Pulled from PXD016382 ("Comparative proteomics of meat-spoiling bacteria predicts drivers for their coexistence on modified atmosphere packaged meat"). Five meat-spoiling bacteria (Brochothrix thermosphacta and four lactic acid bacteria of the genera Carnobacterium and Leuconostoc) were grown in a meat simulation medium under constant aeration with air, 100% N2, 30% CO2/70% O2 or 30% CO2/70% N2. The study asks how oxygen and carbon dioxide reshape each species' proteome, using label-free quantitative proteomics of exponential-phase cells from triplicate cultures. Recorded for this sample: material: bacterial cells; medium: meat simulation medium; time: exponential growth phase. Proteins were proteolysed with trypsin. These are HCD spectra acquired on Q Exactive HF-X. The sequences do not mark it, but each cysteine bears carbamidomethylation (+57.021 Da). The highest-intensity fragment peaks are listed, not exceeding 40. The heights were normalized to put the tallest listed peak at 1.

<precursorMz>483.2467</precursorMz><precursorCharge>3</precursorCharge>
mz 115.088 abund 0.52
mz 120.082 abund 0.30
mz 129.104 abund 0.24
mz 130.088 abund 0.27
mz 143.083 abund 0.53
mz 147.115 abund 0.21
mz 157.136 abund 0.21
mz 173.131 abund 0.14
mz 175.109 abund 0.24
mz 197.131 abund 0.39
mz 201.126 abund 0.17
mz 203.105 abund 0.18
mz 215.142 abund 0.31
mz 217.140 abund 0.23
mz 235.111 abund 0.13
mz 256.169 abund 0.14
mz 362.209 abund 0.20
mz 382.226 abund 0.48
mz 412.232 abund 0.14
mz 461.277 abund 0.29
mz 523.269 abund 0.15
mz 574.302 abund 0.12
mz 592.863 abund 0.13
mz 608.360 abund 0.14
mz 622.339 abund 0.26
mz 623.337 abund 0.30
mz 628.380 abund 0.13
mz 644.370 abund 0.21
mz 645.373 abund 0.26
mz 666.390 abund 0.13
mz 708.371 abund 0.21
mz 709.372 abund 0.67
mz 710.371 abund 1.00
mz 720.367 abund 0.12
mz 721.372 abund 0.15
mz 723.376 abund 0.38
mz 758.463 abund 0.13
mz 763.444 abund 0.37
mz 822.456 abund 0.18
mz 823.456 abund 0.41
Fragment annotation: 130.088 is y1-NH3, 147.115 is y1, 201.126 is y2-NH3, 574.302 is y10++
Call: NWDSEDIKIEAK, 60% / anything else, 40%
Precursor neutral mass: 1446.718 Da